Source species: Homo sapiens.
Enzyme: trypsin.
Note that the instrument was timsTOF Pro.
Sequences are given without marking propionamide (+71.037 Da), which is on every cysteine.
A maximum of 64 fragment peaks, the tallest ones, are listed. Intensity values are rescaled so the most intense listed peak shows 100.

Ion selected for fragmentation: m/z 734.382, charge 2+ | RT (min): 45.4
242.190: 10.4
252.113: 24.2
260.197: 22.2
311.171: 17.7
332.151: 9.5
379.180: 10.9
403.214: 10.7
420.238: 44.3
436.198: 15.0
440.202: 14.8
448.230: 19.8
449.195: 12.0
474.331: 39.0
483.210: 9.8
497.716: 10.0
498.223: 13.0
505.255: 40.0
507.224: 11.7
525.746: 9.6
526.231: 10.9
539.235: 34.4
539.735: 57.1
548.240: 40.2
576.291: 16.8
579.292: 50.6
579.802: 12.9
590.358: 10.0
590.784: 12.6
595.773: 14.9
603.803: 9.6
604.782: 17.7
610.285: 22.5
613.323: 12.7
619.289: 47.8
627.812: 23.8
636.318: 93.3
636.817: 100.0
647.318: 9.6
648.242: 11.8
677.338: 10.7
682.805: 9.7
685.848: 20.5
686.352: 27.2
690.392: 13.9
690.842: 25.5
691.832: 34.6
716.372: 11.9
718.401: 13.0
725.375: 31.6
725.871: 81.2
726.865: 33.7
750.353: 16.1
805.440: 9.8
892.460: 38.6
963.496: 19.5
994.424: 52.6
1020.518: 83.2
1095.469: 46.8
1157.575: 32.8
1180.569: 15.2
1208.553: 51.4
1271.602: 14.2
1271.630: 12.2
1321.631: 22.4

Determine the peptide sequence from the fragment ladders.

A neutral mass of 1466.749 Da follows from the precursor at m/z 734.382 with charge 2+.

From a start of water plus a proton (19.018), the y ions read from the C-terminal end:
y2 260.197: +241.179 = tentatively K + L/I, order unknown
y4 474.331: +214.134 = tentatively L/I + T, order unknown
y6 718.401: +244.070 = tentatively D + E, or M(+15.99) + P, order unknown
y7 805.440: +87.039 = S
y8 892.460: +87.020 = S
y9 963.496: +71.036 = A
y10 1020.518: +57.022 = G
y11 1157.575: +137.057 = H
y12 1271.630: +114.055 = N
From the last y ion up to MH+: 196.13 = tentatively P + V, order unknown

b ladder as read from the N-terminus, with a proton (1.007) as the base:
b 311.171: +310.164 = a stretch that the mass alone does not identify
b 448.230: +137.059 = H
b 505.255: +57.025 = G
b 576.291: +71.036 = A
b 750.353: +174.062 = possibly C(+71.04), or S + S
b 994.424: +244.071 = tentatively D + E, or M(+15.99) + P, order unknown
b 1095.469: +101.045 = T
b 1208.553: +113.084 = L/I
b 1321.631: +113.078 = L/I
MH+ minus water minus the last b ion: 128.12 = K

Putting the steps together: <196.13>NHGASS<244.071>TLLK. This is not a full sequence. I and L are not distinguished.

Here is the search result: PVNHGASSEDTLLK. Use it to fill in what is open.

196.13 = PV (calculated 196.121)
244.071 = ED (calculated 244.070)
Peptide mass: 1466.737 Da (calculated).

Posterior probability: 0.99
Peak identities: 636.817 y12^2 iso1, 636.318 y12^2, 1020.518 y10, 725.871 precursor-NH3^2, 539.735 b11-NH3^2, 994.424 b10, 1208.553 b12, 579.292 y11^2, 1095.469 b11, 420.238 a4, 548.240 b11^2, 505.255 b5, 474.331 y4, 892.460 y8, 539.235 b11-H2O^2, 1157.575 y11, 725.375 precursor-H2O^2, 686.352 y13^2 iso1, 627.812 y12-NH3^2, 1321.631 b13, 260.197 y2, 685.848 y13^2, 448.230 b4, 963.496 y9, 311.171 b3, 604.782 b12^2, 576.291 b6, 750.353 b8, 595.773 b12-H2O^2, 440.202 b9^2, 718.401 y6, 1271.630 y12, 403.214 y7^2, 677.338 y13-NH3^2, 497.716 b10^2, 805.440 y7